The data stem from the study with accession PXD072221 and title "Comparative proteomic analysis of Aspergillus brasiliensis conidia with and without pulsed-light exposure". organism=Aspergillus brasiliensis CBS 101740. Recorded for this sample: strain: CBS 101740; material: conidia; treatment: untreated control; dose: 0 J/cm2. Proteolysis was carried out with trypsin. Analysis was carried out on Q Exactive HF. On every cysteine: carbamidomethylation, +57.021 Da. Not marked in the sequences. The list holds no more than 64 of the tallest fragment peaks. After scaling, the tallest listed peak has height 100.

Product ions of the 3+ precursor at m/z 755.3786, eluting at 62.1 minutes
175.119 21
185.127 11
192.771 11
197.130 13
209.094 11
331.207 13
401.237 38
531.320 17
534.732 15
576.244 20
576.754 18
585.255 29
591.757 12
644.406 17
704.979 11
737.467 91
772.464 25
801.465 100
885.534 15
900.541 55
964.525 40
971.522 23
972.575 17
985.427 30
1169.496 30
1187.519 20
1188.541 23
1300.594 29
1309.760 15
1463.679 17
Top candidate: TGDVRPDEDTTLYPVM(ox)LGLR
ID confidence: 0.90
Other contenders: none in contention
Mods: oxidation on M16
Elemental formula: C97H158N26O34S
Theoretical neutral mass: 2263.1154 Da
Explained intensity: 60%
Species: Aspergillus brasiliensis
Precursor neutral mass: 2263.114 Da
Order not fixed by the main ion series: T1-D9, P14-L19
Matched peaks: 175.119 is y1+, 801.465 is y7+, 401.237 is y7++, 964.525 is y8+, 985.427 is b9+, 1187.519 is b11+, 1300.594 is b12+, 1463.679 is b13+, 737.467 is y7-CH4SO+, 534.732 is b10-H2O++, 1169.496 is b11-H2O+, 585.255 is b11-H2O++, 197.130 is internal PV